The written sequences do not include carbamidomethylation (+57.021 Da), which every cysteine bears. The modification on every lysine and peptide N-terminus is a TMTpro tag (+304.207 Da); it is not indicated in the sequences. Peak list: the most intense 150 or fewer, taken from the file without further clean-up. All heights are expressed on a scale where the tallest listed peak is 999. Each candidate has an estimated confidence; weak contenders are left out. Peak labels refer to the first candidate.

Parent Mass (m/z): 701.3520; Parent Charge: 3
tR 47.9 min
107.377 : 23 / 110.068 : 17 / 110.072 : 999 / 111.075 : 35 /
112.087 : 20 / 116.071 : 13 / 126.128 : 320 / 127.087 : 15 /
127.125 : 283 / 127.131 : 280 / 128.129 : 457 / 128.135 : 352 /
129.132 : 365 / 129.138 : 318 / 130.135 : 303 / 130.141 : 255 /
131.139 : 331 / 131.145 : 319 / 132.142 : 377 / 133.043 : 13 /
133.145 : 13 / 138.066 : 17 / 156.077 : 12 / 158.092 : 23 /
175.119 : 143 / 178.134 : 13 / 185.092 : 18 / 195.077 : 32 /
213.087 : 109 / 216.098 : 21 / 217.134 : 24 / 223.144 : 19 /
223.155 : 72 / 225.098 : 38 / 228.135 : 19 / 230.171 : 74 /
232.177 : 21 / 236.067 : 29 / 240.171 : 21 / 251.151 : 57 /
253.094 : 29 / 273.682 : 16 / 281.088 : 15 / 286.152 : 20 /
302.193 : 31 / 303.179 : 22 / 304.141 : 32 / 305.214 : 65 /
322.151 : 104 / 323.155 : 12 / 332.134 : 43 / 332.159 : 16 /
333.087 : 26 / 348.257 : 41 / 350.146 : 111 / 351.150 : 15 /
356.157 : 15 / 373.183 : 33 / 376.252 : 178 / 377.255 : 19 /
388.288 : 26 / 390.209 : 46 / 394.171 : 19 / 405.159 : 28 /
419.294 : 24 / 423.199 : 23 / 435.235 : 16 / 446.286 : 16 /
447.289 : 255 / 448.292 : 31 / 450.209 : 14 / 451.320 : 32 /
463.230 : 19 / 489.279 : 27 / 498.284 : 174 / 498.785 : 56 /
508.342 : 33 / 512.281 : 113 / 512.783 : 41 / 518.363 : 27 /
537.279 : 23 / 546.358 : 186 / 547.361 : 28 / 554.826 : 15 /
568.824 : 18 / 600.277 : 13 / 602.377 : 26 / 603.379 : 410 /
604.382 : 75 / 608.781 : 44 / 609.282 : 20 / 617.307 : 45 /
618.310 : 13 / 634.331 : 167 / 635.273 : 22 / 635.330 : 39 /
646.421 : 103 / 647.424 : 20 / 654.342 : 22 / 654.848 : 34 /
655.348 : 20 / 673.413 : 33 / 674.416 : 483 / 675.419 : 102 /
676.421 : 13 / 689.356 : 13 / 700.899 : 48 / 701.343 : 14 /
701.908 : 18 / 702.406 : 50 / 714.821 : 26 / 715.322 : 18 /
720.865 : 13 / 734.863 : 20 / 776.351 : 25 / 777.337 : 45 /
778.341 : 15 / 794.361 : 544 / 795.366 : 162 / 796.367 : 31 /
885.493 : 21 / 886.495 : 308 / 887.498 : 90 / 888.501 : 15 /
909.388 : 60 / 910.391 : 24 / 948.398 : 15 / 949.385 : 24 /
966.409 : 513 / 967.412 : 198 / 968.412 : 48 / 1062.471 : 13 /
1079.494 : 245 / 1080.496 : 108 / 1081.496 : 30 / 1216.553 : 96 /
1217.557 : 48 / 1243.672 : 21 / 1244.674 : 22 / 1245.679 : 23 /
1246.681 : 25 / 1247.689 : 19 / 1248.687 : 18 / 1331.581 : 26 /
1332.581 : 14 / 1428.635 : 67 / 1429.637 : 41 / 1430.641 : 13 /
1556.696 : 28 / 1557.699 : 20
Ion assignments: imm. H 110.072 | imm. H+i 111.075 | imm. R-NH3 112.087 | reporter 126.128 | reporter 127.125 | reporter 127.131 | reporter 128.129 | reporter 128.135 | reporter 129.132 | reporter 129.138 | reporter 130.135 | reporter 130.141 | reporter 131.139 | reporter 131.145 | reporter 132.142 | imm. C(cam) 133.043 | reporter 133.145 | y1-NH3 158.092 | y1 175.119 | int PD-CO 185.092 | int PD 213.087 | int SQ 216.098 | int HL-CO 223.155 | int DH-CO 225.098 | int AVG 228.135 | int HL 251.151 | int DH 253.094 | y2-NH3 286.152 | y2 303.179 | tag ion 305.214 | int PFS 332.159 | int GDC 333.087 | a1 348.257 | int PDH 350.146 | int PDH+i 351.150 | y3-NH3 373.183 | b1 376.252 | b1+i 377.255 | y3 390.209 | int CPF 405.159 | a2 419.294 | int DHLG 423.199 | b2 447.289 | b2+i 448.292 | int PDHL 463.230 | b8(2+) 512.281 | b8(2+)+i 512.783 | a3 518.363 | y4 537.279 | b3 546.358 | b3+i 547.361 | b9(2+) 568.824 | b4 603.379 | b4+i 604.382 | y10(2+) 608.781 | y10(2+)+i 609.282 | y5-NH3 617.307 | y5-NH3+i 618.310 | y5 634.331 | y5+i 635.330 | a5 646.421 | a5+i 647.424 | b11(2+) 654.848 | b11(2+)+i 655.348 | b5 674.416 | b5+i 675.419 | b5+2i 676.421 | y12(2+) 714.821 | y12(2+)+i 715.322 | b12(2+) 734.863 | y6-H2O 776.351 | y6-NH3 777.337 | y6-NH3+i 778.341 | y6 794.361 | y6+i 795.366 | y6+2i 796.367 | b7 886.495 | b7+i 887.498 | b7+2i 888.501 | y7 909.388 | y7+i 910.391 | y8-H2O 948.398 | y8-NH3 949.385 | y8 966.409 | y8+i 967.412 | y8+2i 968.412 | y9-NH3 1062.471 | y9 1079.494 | y9+i 1080.496 | y9+2i 1081.496 | y10 1216.553 | y10+i 1217.557 | y11 1331.581 | y11+i 1332.581 | y12 1428.635 | y12+i 1429.637 | y12+2i 1430.641 | y14 1556.696 | y14+i 1557.699
Peptide matches:
- AAVGAPDHLGDCPFSQR, probability 99%
PTMs: only the fixed ones
Chemical formula: C84[13C]7H141N25[15N]2O28S
Calculated mass: 2101.0336 Da
Error: +0.3 ppm
Share of listed intensity explained: 89%
Cleavages seen: 16 of 16
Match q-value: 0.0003
Order not fixed by the main ion series: none

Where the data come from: Sampled organism(s): Arabidopsis thaliana. Recorded for this sample: material: seedlings; medium: MS solid medium. The protein sample was treated with trypsin for digestion. MS2 spectra: HCD, acquired on Q Exactive HF.